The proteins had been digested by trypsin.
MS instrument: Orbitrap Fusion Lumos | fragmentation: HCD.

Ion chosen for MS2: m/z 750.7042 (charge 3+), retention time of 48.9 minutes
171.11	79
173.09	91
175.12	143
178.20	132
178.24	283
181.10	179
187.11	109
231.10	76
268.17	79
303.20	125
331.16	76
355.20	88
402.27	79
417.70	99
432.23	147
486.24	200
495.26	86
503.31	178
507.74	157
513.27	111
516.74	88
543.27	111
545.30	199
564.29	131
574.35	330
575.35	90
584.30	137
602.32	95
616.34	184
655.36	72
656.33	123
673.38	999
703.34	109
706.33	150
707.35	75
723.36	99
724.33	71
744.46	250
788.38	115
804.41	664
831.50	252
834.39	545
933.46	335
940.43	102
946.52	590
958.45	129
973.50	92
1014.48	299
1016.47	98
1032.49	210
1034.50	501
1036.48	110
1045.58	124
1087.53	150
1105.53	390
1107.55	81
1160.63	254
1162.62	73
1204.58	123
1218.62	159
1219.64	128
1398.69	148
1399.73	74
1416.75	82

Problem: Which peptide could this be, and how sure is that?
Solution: MPSAVGYQPTLATEMGALQER [0.98]

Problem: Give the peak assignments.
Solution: 175.12 y1 +R, 432.23 y3 +QE, 545.30 y4 +L, 616.34 y5 +A, 804.41 y7 +MG, 933.46 y8 +E, 1034.50 y9 +T, 1105.53 y10 +A, 1218.62 y11 +L, 486.24 b5, 543.27 b6 +G, 706.33 b7 +Y, 834.39 b8 +Q, 1032.49 b10 +PT, 655.36 y6-H2O, 656.33 y6-NH3, 1016.47 y9-H2O, 1087.53 y10-H2O, 1398.69 y13-H2O, 1014.48 b10-H2O, 171.11 AV internal, 173.09 AT internal, 231.10 TE internal, 355.20 PSAV internal

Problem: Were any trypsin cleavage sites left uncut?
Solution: There are none.

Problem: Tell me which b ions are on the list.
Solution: b5, b6, b7, b8 and b10.

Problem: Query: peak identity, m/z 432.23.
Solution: The peak at m/z 432.23 is assigned to y3, which represents the last 3 residues (QER), charge 1+.